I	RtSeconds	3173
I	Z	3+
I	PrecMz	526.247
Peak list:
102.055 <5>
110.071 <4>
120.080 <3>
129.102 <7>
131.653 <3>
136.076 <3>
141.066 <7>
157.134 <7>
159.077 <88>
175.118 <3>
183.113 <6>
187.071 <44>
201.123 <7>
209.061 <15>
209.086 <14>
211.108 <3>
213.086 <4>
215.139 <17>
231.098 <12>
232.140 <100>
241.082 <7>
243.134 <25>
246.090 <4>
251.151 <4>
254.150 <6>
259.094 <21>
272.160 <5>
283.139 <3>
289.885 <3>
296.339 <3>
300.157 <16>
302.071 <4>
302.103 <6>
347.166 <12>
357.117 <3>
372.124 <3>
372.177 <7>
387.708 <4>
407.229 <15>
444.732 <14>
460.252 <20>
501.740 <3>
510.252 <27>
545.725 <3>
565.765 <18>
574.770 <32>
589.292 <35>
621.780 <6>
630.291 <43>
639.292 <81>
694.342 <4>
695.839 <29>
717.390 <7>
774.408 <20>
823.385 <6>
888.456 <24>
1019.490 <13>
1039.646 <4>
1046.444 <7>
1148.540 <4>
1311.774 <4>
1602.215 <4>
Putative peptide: DAIEEMNGKELDGR (99%)
PTMs: none; Calculated monoisotopic mass: 1575.7199 Da; Explained intensity: 81%; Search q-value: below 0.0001
Labelled peaks:
ion	m/z
imm. E	102.055
a2+	159.077
y1+	175.118
b2+	187.071
int(IE-CO)	215.139
int(EE-CO)	231.098
y2+	232.140
int(EE-H2O)	241.082
int(IE)	243.134
int(MN)	246.090
int(EE)	259.094
a3+	272.160
b3+	300.157
y3+	347.166
int(IEE)	372.177
y7++	387.708
y8++	444.732
y4+	460.252
y9-NH3++	501.740
y9++	510.252
y10-H2O++	565.765
y10++	574.770
y5+	589.292
y11-H2O++	630.291
y11++	639.292
y12++	695.839
y6+	717.390
y7+	774.408
y8+	888.456
y9+	1019.490
y10+	1148.540

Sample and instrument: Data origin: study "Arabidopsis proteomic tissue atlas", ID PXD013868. Source species: Arabidopsis thaliana. Sample details: strain: Columbia-0; genotype: wild type. The proteins underwent trypsin digestion. Acquisition details: instrument Q Exactive HF, fragmentation HCD.